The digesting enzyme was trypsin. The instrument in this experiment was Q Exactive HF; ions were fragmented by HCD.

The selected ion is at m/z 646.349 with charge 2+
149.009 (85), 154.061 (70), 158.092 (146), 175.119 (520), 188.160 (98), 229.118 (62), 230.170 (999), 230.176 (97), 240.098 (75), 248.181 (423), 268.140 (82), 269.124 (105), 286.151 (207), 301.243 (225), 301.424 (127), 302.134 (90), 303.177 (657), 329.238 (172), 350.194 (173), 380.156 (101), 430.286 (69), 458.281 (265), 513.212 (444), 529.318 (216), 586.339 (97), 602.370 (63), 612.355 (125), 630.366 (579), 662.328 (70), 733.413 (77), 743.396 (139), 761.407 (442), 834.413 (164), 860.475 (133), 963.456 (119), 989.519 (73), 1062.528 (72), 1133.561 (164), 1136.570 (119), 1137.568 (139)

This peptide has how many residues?
9 amino acid residues.

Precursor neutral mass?
Taking the proton mass 1.00728 off the m/z and then multiplying by 2 gives 1290.683 Da.

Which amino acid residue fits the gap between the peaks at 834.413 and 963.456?
The peaks are 129.043 apart, matching glutamate (E) with residue mass 129.043.

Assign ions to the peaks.
y1	175.119
y2	303.177
y5	662.328
y7	834.413
y8	963.456
b1	329.238
b2	458.281
b3	529.318
b4	630.366
b5	761.407
b6	860.475
b7	989.519
y1-NH3	158.092
y2-NH3	286.151
b4-H2O	612.355
b5-H2O	743.396
a1	301.243
a2	430.286
a4	602.370
a5	733.413
internal VE	229.118
internal EAT	302.134
tag ion	230.170

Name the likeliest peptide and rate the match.
[TMT6plex]-VEATMVEQR
Confidence in the match: 99%

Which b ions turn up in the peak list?
b1, b2, b3, b4, b5, b6 and b7.

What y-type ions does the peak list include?
y1, y2, y5, y7 and y8.

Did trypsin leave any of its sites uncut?
Zero missed sites.